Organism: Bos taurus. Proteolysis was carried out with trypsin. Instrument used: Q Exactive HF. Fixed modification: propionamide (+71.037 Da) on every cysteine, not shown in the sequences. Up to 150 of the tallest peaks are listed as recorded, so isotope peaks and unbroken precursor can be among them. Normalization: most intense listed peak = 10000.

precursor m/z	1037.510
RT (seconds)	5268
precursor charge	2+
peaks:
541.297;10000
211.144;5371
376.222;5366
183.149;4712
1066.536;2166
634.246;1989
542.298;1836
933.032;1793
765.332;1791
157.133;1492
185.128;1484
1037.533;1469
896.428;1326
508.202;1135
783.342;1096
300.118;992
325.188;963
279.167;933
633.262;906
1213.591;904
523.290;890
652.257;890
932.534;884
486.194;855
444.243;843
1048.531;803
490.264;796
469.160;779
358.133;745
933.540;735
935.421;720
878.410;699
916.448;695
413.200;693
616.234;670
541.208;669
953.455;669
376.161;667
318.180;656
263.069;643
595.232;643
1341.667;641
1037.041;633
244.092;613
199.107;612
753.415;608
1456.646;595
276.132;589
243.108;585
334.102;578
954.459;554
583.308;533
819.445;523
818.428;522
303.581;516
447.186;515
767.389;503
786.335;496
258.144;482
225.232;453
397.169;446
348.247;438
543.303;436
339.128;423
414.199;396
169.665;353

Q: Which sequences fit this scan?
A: EPSPDSGLLGLFQDQNPLF
Assignment confidence: 0.99
Other candidates: none found

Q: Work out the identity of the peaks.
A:
199.107	a2+
258.144	int SGL
279.167	y2+
300.118	int SPD
318.180	int GLF
325.188	int NPL
358.133	int DQN
376.222	y3+
397.169	int PSPD
486.194	int QDQN
490.264	y4+
508.202	b5-H2O+
583.308	int PDSGLL
595.232	b6-H2O+
652.257	b7-H2O+
765.332	b8-H2O+
783.342	b8+
878.410	b9-H2O+
896.428	b9+
953.455	b10+
954.459	b10+ isotope
1048.531	b11-H2O+
1066.536	b11+
1213.591	b12+
1341.667	b13+